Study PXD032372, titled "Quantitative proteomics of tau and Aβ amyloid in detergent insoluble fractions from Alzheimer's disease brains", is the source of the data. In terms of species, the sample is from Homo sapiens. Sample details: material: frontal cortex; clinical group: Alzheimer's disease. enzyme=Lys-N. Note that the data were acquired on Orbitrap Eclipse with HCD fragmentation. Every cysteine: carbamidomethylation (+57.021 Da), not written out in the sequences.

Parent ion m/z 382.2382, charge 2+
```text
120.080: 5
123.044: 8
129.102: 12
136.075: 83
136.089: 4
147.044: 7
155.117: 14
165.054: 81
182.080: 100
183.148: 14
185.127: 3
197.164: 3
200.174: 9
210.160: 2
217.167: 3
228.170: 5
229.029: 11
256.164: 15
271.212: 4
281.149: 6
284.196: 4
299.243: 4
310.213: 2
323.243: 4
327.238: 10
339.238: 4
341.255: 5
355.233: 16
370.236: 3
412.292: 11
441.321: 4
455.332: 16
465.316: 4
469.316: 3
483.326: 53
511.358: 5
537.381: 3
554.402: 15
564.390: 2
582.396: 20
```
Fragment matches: 182.080 = y1 +Y, 281.149 = y2 +V, 228.170 = b2 +KV, 341.255 = b3 +L, 412.292 = b4 +A, 483.326 = b5 +A, 582.396 = b6 +V, 210.160 = b2-H2O, 323.243 = b3-H2O, 465.316 = b5-H2O, 564.390 = b6-H2O, 200.174 = a2, 455.332 = a5, 554.402 = a6, 185.127 = int LA, 256.164 = int LAA, 284.196 = int VLA, 355.233 = int VLAA, 136.075 = Y immonium
Match: KVLAAVY - firm, 99%
Molecular formula: C37H62N8O9; Mass error: -2.8 ppm; Matched intensity: 65%; Bonds covered: 5 of 6; Precursor neutral mass: 762.462 Da; Stretches of unproven order: K1-V2